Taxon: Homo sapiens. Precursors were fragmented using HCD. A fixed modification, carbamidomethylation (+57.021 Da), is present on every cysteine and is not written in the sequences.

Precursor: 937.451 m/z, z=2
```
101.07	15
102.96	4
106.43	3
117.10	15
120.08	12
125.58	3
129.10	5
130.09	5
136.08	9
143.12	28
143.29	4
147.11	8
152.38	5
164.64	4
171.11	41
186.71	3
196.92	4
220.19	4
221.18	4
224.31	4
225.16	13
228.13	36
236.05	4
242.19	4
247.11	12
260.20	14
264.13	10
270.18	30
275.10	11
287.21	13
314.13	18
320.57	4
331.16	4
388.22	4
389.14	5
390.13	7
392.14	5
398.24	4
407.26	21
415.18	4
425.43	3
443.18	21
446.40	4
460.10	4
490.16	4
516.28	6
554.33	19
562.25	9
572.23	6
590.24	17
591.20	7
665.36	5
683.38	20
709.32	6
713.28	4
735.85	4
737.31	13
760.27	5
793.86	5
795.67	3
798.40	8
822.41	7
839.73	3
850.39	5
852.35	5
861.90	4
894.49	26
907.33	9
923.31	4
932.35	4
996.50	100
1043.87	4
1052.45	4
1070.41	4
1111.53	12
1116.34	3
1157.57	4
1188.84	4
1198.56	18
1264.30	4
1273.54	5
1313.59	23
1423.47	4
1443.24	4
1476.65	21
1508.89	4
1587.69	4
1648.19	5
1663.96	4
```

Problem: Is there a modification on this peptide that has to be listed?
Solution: Yes, namely deamidation on N6.

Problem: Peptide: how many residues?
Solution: 16 residues.

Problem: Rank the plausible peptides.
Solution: {"GLVQYN[Deamidated]SDPTDEFFLK": 0.99}

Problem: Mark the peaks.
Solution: 101.07 (Q immonium), 120.08 (F immonium), 129.10 (y1-H2O), 130.09 (y1-NH3), 136.08 (Y immonium), 143.12 (a2), 147.11 (y1), 171.11 (b2), 228.13 (VQ internal), 242.19 (a3), 260.20 (y2), 270.18 (b3), 314.13 (DPT internal), 392.14 (DEF internal), 398.24 (b4), 407.26 (y3), 443.18 (PTDE internal), 554.33 (y4), 590.24 (PTDEF internal), 665.36 (y5-H2O), 683.38 (y5), 737.31 (PTDEFF internal), 793.86 (y13-H2O++), 798.40 (y6), 996.50 (y8), 1111.53 (y9), 1198.56 (y10), 1313.59 (y11), 1476.65 (y12), 1587.69 (y13-NH3)

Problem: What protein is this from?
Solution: Collagen alpha-3(VI) chain (COL6A3, P12111), residues 1679 to 1694.

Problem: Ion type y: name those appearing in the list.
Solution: y1, y2, y3, y4, y5, y6, y8, y9, y10, y11 and y12.